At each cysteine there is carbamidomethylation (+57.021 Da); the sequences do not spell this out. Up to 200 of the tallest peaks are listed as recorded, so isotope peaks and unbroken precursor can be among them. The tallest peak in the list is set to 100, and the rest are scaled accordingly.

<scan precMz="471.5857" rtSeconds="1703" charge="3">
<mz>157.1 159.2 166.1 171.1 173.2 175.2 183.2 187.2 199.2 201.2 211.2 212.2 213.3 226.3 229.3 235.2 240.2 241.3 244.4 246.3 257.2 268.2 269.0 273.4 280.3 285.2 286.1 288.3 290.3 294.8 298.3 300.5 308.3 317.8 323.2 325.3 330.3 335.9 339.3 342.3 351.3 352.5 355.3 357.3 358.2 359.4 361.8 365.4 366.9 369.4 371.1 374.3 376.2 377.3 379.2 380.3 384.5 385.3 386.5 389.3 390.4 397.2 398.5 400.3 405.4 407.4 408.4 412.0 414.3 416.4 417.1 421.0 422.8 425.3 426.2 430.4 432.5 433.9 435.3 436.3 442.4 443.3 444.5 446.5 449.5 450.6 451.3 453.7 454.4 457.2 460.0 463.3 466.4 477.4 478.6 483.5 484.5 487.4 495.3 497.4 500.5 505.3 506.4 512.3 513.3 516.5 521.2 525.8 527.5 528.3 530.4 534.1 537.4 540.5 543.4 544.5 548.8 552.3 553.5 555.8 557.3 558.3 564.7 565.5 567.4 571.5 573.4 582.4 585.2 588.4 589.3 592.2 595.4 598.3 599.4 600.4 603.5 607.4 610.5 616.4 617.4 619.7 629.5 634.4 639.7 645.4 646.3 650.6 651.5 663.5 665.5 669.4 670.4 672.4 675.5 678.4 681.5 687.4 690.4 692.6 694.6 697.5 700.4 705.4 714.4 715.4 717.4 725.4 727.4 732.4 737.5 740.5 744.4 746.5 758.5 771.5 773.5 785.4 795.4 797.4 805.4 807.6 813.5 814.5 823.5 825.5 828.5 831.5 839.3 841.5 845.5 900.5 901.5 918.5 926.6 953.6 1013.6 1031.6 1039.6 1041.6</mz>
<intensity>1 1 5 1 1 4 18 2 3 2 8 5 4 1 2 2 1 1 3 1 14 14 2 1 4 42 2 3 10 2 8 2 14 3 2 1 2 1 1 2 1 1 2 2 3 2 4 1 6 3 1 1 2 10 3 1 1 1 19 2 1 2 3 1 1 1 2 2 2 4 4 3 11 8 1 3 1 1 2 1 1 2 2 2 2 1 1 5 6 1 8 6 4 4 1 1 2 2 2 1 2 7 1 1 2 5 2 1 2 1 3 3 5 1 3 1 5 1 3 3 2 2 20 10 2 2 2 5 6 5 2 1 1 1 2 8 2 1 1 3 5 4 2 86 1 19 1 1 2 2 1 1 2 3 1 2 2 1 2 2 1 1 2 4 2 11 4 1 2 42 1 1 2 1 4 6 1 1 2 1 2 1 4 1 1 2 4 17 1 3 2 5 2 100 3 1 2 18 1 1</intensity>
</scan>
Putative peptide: FHPVSISGYHIR, 99%
Calculated mass: 1411.7361 Da; Backbone bonds with an ion: 8 of 11; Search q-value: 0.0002; Precursor neutral mass: 1411.735 Da
Explained peaks: 175.2: y1 | 288.3: y2 | 425.3: y3 | 588.4: y4 | 645.4: y5 | 732.4: y6 | 1031.6: y9 | 564.7: y10^2 | 377.3: y10^3 | 285.2: b2 | 825.5: b8 | 715.4: y6-NH3 | 268.2: b2-NH3 | 463.3: b4-H2O | 257.2: a2 | 426.2: y3 13C | 589.3: y4 13C | 646.3: y5 13C

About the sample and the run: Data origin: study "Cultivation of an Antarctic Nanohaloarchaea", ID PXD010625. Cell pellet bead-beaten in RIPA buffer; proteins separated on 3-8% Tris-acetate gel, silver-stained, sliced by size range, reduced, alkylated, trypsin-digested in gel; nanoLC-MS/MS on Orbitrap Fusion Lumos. Recorded for this sample: run type: fraction series; organism: Candidatus Nanohaloarchaeum antarcticus with Halorubrum lacusprofundi (enrichment co-culture); material: cells (whole cell protein extract); extract: SDS-PAGE gel slice, in-gel trypsin digest; fraction: gel slice 52-95 kDa. The protein sample was treated with trypsin for digestion. Spectra were acquired on Orbitrap Fusion Lumos. MS2 resolution: low (0.5 m/z tolerance).